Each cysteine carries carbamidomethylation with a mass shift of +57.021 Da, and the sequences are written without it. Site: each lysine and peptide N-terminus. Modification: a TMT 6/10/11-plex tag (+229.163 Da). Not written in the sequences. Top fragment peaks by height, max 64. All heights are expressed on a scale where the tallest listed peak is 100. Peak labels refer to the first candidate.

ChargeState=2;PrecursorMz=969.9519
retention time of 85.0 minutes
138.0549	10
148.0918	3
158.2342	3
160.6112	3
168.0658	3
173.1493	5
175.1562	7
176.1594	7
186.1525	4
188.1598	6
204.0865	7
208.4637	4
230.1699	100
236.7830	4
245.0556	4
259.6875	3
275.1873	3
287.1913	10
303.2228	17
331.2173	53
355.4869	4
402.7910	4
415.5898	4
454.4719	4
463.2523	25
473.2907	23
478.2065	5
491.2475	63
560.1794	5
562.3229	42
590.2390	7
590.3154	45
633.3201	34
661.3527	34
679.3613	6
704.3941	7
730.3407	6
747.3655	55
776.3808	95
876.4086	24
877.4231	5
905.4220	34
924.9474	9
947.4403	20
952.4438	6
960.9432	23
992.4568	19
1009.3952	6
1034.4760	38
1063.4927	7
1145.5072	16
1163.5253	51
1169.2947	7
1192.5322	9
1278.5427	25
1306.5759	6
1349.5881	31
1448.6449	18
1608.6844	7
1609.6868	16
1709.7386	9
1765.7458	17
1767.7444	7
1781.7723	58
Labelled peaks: 473.2907 is y2 +D(-h2o)K; 633.3201 is y3 +C; 747.3655 is y4 +N; 876.4086 is y5 +E; 947.4403 is y6 +A; 1034.4760 is y7 +S; 1163.5253 is y8 +E; 1278.5427 is y9 +D; 1349.5881 is y10 +A; 1448.6449 is y11 +V; 1608.6844 is y12 +C; 331.2173 is b1 +T; 491.2475 is b2 +C; 590.3154 is b3 +V; 661.3527 is b4 +A; 776.3808 is b5 +D; 905.4220 is b6 +E; 992.4568 is b7 +S; 1063.4927 is b8 +A; 1192.5322 is b9 +E; 1306.5759 is b10 +N; 730.3407 is y4-NH3; 1145.5072 is y8-H2O; 303.2228 is a1; 463.2523 is a2; 562.3229 is a3; 877.4231 is a6; 960.9432 is prec-H2O 2+; 230.1699 is cleaved tag
Proposed peptide: TCVADESAENCD(-h2o)K (0.90)
Mods: dehydration on D12
Formula: C72[13C]8H129N19[15N]2O30S2
Cleavages seen: 11 of 12
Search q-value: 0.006
Protein match: Albumin (ALB, P02768)
Protein's organism: Homo sapiens
Observed mass: 1937.889 Da
Order not fixed by the main ion series: D12-K13

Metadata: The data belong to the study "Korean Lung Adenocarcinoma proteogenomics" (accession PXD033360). The sample comes from Homo sapiens. Experimental condition: material: lung tissue; clinical group: never-smoker lung adenocarcinoma without EGFR or ALK alteration; extract: tryptic peptides, high-pH reversed-phase fraction, global proteome; fraction: 12. Proteins were digested with trypsin. Mass spectrometer Q Exactive, fragmentation HCD.